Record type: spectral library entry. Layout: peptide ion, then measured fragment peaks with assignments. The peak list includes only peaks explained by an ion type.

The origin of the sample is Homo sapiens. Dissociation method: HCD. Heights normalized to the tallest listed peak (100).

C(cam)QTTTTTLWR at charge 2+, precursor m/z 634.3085
mass=101.071, height=32.2 "Imm-Q" / mass=133.043, height=36.6 "a1" / mass=175.119, height=27.1 "y1" / mass=272.069, height=17.8 "b2-NH3" / mass=289.096, height=57.1 "b2" /
mass=361.196, height=22.2 "y2" / mass=390.142, height=17.0 "b3" / mass=575.327, height=13.7 "y4" / mass=625.300, height=14.9 "p-H2O^2+" / mass=676.380, height=23.8 "y5" /
mass=777.422, height=36.3 "y6" / mass=878.470, height=40.7 "y7" / mass=979.518, height=100.0 "y8"
Chance of being right: 99%

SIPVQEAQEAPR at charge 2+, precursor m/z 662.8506
mass=101.072, height=14.5 "Imm-Q" / mass=102.056, height=7.4 "Imm-E" / mass=169.135, height=76.2 "int(PV-CO)" / mass=173.130, height=59.4 "a2" / mass=175.120, height=14.1 "y1" /
mass=197.130, height=43.7 "int(PV)" / mass=201.125, height=13.3 "b2" / mass=258.110, height=8.3 "int(QE)" / mass=272.174, height=19.0 "y2" / mass=325.189, height=25.6 "int(PVQ)" /
mass=343.211, height=15.9 "y3" / mass=454.232, height=11.2 "int(PVQE)" / mass=455.725, height=14.2 "y8-H2O^2+" / mass=464.731, height=7.7 "y8^2+" / mass=472.255, height=10.2 "y4" /
mass=554.279, height=11.5 "y10-NH3^2+" / mass=562.792, height=100.0 "y10^2+" / mass=600.313, height=16.6 "y5" / mass=671.352, height=29.0 "y6" / mass=800.395, height=41.0 "y7" /
mass=911.429, height=13.7 "y8-NH3" / mass=928.455, height=83.9 "y8" / mass=1027.524, height=20.6 "y9" / mass=1124.577, height=46.4 "y10"
Chance of being right: 99%

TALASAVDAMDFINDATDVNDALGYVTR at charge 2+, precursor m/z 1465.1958
mass=276.167, height=18.9 "y2" / mass=286.177, height=12.2 "b3" / mass=357.213, height=11.6 "b4" / mass=375.238, height=21.6 "y3" / mass=426.233, height=17.3 "b5-H2O" /
mass=497.271, height=22.7 "b6-H2O" / mass=515.283, height=24.7 "b6" / mass=538.297, height=6.5 "y4" / mass=595.319, height=51.5 "y5" / mass=596.334, height=20.3 "b7-H2O" /
mass=614.351, height=15.3 "b7" / mass=708.402, height=19.9 "y6" / mass=711.364, height=13.3 "b8-H2O" / mass=729.373, height=13.5 "b8" / mass=779.437, height=44.9 "y7" /
mass=782.403, height=12.1 "b9-H2O" / mass=800.412, height=15.6 "b9" / mass=894.469, height=12.7 "y8" / mass=1008.509, height=46.2 "y9" / mass=1046.477, height=10.7 "b11" /
mass=1107.577, height=37.5 "y10" / mass=1175.534, height=10.1 "b12-H2O" / mass=1193.540, height=5.7 "b12" / mass=1323.654, height=31.2 "y12" / mass=1394.689, height=48.0 "y13" /
mass=1509.714, height=25.1 "y14" / mass=1606.755, height=10.9 "b16" / mass=1623.759, height=100.0 "y15" / mass=1736.852, height=42.5 "y16" / mass=1883.917, height=40.7 "y17" /
mass=1998.959, height=56.0 "y18" / mass=2129.983, height=43.7 "y19" / mass=2201.043, height=30.1 "y20" / mass=2316.050, height=55.8 "y21" / mass=2415.109, height=15.7 "y22" /
mass=2486.151, height=5.7 "y23"
Chance of being right: 99%

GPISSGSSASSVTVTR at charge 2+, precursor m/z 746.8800
mass=127.086, height=41.5 "a2" / mass=155.081, height=100.0 "b2" / mass=175.119, height=5.8 "y1" / mass=201.123, height=5.2 "int(IS)" / mass=240.169, height=16.7 "a3" /
mass=268.165, height=4.4 "b3" / mass=355.199, height=7.1 "b4" / mass=662.388, height=4.4 "y6" / mass=749.413, height=7.7 "y7" / mass=820.450, height=14.9 "y8" /
mass=907.487, height=6.2 "y9" / mass=994.504, height=6.2 "y10" / mass=1051.531, height=21.2 "y11" / mass=1138.558, height=24.0 "y12" / mass=1225.608, height=35.2 "y13"
Chance of being right: 99%

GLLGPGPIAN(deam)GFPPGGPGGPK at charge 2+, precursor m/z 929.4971
mass=244.165, height=44.3 "y2" / mass=436.256, height=10.1 "int(PGPIA)" / mass=455.260, height=15.0 "y5" / mass=551.277, height=10.8 "int(PGPIAN(deam))" / mass=666.360, height=13.7 "y8" /
mass=759.388, height=45.3 "y17^2+" / mass=763.407, height=100.0 "y9" / mass=787.899, height=28.0 "y18^2+" / mass=910.473, height=10.7 "y10" / mass=967.495, height=35.9 "y11" /
mass=1077.567, height=10.5 "b12-H2O" / mass=1082.524, height=41.7 "y12" / mass=1153.560, height=35.8 "y13" / mass=1363.704, height=16.4 "y15"
Chance of being right: 99%